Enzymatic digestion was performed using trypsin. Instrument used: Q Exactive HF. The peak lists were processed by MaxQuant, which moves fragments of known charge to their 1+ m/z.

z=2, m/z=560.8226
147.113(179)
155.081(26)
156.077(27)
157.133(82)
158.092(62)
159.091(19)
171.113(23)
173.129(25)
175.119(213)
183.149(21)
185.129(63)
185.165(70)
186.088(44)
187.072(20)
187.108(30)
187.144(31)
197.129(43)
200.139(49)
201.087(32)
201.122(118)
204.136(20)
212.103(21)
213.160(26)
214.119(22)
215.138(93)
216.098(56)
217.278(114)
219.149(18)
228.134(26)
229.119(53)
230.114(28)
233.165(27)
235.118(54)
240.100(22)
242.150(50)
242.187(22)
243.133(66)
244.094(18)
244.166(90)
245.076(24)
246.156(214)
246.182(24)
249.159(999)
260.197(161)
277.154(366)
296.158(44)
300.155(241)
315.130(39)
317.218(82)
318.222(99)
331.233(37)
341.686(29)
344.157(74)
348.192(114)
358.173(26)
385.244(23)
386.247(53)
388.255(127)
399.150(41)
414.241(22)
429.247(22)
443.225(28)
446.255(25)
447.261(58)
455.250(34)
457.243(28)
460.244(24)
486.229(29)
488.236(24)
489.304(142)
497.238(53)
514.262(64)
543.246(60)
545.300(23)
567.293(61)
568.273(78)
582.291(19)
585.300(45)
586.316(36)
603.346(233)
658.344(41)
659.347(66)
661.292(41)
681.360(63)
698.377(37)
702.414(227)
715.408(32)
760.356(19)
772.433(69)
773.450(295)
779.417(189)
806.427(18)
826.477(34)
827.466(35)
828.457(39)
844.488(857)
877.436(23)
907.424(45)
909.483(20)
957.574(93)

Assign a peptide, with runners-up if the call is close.
YLAAVNTGAIK (confidence 0.99)

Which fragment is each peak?
a2 = 249.159, y9 = 844.488, b2 = 277.154, y8 = 773.450, y6 = 603.346, y7 = 702.414, y1 = 147.113, y2 = 260.197, y5 = 489.304, y4 = 388.255, b3 = 348.192, y10 = 957.574, int. LA-CO = 157.133, int. NTGA = 344.157, int. LA = 185.129, int. NT = 216.098, int. AAV = 242.150, y3 = 331.233, y6-NH3 = 586.316, y9-NH3 = 827.466, y9-H2O = 826.477, int. TGA = 230.114, int. AV = 171.113, int. VN = 214.119, y2-H2O = 242.187, int. TGA-H2O = 212.103

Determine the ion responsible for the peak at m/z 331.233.
The ion observed at m/z 331.233 is y3. It represents the last 3 residues (AIK), charge 1+.